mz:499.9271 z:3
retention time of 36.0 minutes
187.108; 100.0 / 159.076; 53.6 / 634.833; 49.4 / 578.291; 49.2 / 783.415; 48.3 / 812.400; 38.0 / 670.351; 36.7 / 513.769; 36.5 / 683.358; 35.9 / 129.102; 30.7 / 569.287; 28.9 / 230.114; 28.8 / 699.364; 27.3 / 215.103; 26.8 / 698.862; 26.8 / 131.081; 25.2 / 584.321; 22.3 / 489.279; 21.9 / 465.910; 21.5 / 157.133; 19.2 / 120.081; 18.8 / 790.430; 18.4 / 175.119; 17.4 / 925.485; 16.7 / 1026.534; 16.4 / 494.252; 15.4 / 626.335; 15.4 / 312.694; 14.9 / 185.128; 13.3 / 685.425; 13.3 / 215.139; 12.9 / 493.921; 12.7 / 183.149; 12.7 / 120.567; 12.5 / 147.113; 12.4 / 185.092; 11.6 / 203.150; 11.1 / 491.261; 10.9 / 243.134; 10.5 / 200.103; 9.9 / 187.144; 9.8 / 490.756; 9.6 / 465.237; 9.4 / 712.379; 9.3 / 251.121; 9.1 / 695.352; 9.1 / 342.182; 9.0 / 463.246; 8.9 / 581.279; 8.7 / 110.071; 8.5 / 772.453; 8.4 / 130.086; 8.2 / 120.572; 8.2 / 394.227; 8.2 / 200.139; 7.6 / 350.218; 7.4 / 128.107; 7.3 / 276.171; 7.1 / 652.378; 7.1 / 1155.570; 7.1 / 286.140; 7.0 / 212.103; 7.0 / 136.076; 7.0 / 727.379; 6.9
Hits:
1. TGALETLEGHSNLR: 99%
Modifications: none
Chemical formula: C62H104N20O23
Share of listed intensity explained: 55%
Cleavages seen: 11 of 13
Observed mass: 1496.759 Da
Termini: one end was not made by the enzyme
Order not fixed by the main ion series: S11-L13
Fragment ions:
immonium H	110.071
a2	131.081
internal-AL-CO	157.133
b2	159.076
y1	175.119
internal-AL	185.128
internal-TL-CO	187.144
b3-H2O	212.103
internal-TL	215.139
b3	230.114
internal-LE	243.134
y6^2+	342.182
y8^2+	463.246
y4	489.279
prec-H2O^3+	493.921
prec-NH3^3+	494.252
y9^2+	513.769
y10-H2O^2+	569.287
y10^2+	578.291
y5	626.335
y11^2+	634.833
y12^2+	670.351
y6	683.358
y13^2+	698.862
y13^2+ iso1	699.364
y7	812.400
y8	925.485
y9	1026.534
y10	1155.570

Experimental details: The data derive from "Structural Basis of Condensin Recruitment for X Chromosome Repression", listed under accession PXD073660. The sample under study is from Caenorhabditis elegans. Conditions of this sample: treatment: BS3 cross-linking; dose: 0.5 mM BS3; extract: in-gel trypsin digest of cross-linked bands. Digestion: trypsin. Source instrument: Orbitrap Ascend.